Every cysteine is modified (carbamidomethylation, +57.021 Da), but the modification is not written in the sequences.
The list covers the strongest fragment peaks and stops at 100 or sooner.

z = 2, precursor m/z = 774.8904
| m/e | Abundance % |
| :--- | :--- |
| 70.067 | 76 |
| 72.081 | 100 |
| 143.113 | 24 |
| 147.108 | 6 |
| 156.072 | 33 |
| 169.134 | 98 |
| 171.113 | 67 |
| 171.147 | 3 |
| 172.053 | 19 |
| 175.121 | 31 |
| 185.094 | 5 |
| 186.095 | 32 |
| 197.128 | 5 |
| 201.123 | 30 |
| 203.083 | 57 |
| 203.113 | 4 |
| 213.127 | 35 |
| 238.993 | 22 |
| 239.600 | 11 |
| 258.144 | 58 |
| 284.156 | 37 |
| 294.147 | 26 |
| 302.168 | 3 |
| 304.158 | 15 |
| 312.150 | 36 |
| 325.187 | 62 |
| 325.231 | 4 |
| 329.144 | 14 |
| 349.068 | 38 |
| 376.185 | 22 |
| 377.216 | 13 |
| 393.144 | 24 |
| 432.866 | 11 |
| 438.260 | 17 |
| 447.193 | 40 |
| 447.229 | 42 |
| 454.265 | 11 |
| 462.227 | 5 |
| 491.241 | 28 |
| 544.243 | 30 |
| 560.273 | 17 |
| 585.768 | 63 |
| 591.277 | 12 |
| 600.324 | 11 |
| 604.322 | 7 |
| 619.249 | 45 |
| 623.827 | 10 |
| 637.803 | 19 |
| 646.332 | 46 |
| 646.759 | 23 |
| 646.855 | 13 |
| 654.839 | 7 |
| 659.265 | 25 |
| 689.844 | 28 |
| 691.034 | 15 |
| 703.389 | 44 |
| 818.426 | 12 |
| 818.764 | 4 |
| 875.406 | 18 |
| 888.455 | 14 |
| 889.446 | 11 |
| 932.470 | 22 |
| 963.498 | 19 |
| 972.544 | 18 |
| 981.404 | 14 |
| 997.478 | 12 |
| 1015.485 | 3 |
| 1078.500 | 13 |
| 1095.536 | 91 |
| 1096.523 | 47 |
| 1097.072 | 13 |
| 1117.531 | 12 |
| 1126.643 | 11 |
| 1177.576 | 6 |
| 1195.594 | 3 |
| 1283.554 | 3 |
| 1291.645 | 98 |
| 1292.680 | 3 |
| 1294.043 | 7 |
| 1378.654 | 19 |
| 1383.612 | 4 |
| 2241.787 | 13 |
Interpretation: AVSPVYNDVLGQMR (prob. 90%)
PTMs: none
Mass error: -6.7 ppm
Matched intensity: 39%
Backbone bonds with an ion: 9 of 13
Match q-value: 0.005
Protein: Phage tail sheath protein FI (SapgrDRAFT_0910, J0P5E8)
Stretches of unproven order: A1-V2, P4-V5, G11-M13
Ion assignments:
70.067  immonium P
72.081  immonium V
171.113  b2
175.121  y1
258.144  b3
329.144  int NDV
393.144  int YND
454.265  b5
491.241  y4
604.322  y5
637.803  y11-17^2+
646.332  y11^2+
689.844  y12^2+
703.389  y6
818.426  y7
932.470  y8
1078.500  y9-17
1095.536  y9
1177.576  y10-17
1291.645  y11
1378.654  y12

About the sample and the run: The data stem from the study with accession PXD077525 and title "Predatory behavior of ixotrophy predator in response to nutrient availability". The origin of the sample is Saprospira sp. CCB-QB6. The study examines how the marine filamentous predatory bacterium Saprospira sp. CCB-QB6, which preys on Vibrio parahaemolyticus, adapts its secreted proteins to nutrient availability. Secretomes from axenic cultures grown under low-nutrient conditions (where predation occurs) and high-nutrient conditions (where it does not) were compared by shotgun proteomics, with three replicates each. The enzyme used for digestion was trypsin. Precursors were fragmented using CID; instrument: 6550 iFunnel Q-TOF LC/MS.